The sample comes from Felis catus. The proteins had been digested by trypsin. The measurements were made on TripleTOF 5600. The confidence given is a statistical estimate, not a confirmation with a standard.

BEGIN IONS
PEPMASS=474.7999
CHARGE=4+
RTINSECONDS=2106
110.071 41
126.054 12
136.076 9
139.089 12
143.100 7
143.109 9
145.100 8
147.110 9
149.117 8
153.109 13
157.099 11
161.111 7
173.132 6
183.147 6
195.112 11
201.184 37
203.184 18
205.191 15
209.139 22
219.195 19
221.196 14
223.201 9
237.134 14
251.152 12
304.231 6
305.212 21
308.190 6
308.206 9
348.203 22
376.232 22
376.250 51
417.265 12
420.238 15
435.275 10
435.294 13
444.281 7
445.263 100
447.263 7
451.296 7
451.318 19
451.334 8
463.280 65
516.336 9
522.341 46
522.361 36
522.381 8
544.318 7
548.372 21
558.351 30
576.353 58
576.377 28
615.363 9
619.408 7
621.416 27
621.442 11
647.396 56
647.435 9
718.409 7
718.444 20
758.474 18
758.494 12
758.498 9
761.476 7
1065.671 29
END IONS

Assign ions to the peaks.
{"y1 +K[iTRAQ8plex]": 451.318, "y2 +A": 522.361, "y3 +V": 621.416, "y4 +H": 758.474, "y7 +PPL": 1065.671, "y9^3 +AL": 417.265, "b1 +[iTRAQ8plex]-A": 376.250, "b2 +S": 463.280, "b3 +L": 576.377, "b4 +A": 647.396, "b5 +A": 718.444, "b2-H2O": 445.263, "b3-H2O": 558.351, "a2": 435.294, "a3": 548.372, "a4": 619.408, "int. PP": 195.112, "int. HV-CO": 209.139, "int. HV": 237.134, "int. LH": 251.152, "int. PLH": 348.203, "int. PPLHVA": 615.363, "imm(H)": 110.071, "intact tag": 305.212}

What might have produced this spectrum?
- [iTRAQ8plex]-ASLAALPPLHVAK[iTRAQ8plex] | firm

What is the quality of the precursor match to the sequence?
The expected m/z is 474.8027, making the error -5.9 ppm.

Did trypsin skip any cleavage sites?
No missed cleavages.

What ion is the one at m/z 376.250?
m/z 376.250 is assigned as b1, that is, the first residue (A), charge 1+.